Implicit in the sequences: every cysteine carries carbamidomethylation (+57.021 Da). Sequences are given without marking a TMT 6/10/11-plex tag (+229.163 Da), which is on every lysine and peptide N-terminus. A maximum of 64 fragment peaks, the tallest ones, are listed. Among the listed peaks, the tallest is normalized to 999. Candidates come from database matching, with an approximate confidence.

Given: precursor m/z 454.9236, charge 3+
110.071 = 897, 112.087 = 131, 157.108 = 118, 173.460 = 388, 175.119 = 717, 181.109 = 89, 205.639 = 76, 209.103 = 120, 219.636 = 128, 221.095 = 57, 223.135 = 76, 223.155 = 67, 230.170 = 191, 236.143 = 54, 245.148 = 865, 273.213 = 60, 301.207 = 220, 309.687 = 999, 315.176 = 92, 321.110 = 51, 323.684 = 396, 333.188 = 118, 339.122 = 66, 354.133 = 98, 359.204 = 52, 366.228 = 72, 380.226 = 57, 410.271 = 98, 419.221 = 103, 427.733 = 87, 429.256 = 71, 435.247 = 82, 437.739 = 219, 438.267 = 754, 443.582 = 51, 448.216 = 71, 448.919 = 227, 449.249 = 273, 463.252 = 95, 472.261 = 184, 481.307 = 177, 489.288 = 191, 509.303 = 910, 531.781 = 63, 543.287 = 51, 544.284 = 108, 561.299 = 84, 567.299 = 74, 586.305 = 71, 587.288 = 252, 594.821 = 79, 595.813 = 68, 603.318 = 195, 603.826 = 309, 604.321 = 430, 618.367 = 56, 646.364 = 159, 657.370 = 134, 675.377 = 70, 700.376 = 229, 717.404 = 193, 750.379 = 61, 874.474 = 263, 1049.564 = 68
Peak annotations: immonium H (110.071), immonium R-NH3 (112.087), y1-H2O (157.108), y1 (175.119), HA-CO internal (181.109), HA internal (209.103), b2^2 (219.636), tag ion (230.170), y4-H2O^2 (236.143), y4^2 (245.148), a1 (273.213), b1 (301.207), TGR internal (315.176), b4^2 (323.684), y6^2 (359.204), b5^2 (380.226), a2 (410.271), y7-NH3^2 (419.221), y7^2 (427.733), b6^2 (437.739), b2 (438.267), parent-H2O^3 (448.919), parent-NH3^3 (449.249), y8^2 (463.252), y4-NH3 (472.261), a3 (481.307), y4 (489.288), b3 (509.303), y9^2 (531.781), y5-H2O (586.305), y5-NH3 (587.288), b9^2 (594.821), y5 (604.321), a4 (618.367), b4 (646.364), y6-NH3 (700.376), y6 (717.404), b6 (874.474)
Candidate: AHAHLDTGRR
Match probability: 0.99
Competing matches: n/a
Cleavages seen: 7 of 9
Protein: Neutral alpha-glucosidase AB (GANAB, Q14697)
Taxon: Homo sapiens
Residues the ladder does not order: T7-R9

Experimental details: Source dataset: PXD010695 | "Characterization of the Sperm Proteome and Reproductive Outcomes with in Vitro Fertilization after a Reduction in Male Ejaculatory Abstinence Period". The sample comes from Homo sapiens. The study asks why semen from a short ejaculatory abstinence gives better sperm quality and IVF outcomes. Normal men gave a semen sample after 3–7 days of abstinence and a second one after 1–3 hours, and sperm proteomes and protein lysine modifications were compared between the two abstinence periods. Sample conditions: material: sperm from semen; clinical group: normal. The proteins were cleaved with trypsin. MS2 spectra: HCD, acquired on Orbitrap Fusion.